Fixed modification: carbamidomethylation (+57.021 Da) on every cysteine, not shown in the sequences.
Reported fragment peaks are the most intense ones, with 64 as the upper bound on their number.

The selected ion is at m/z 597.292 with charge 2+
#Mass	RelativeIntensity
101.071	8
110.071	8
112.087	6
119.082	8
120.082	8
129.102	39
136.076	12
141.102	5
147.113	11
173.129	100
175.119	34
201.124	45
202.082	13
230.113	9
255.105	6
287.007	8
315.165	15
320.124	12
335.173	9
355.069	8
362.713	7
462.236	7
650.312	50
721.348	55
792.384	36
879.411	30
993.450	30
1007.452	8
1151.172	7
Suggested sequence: SLNSAASTTADR
Est. probability: 99%
PTMs: none
Theoretical neutral mass: 1192.5684 Da
Explained intensity: 72%
Protein: Non-specific lipid-transfer protein 2A (LTP2-A, Q7XJ39)
Organism: Oryza sativa
Precursor neutral mass: 1192.569 Da
Peak annotations:
175.119	y1
462.236	y4
650.312	y6
721.348	y7
792.384	y8
879.411	y9
993.450	y10
201.124	b2
315.165	b3
173.129	a2
202.082	internal-NS
230.113	internal-SAA
112.087	immonium R-NH3

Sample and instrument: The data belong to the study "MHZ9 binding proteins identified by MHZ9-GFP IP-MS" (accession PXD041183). Sample organism: Oryza sativa. Sample details: material: etiolated seedlings; treatment: ethylene; dose: 10 μL/L; time: 8 h ethylene, 2-day-old seedlings; extract: GFP-Trap immunoprecipitation. Enzymatic digestion was performed using trypsin. Instrument | Q Exactive.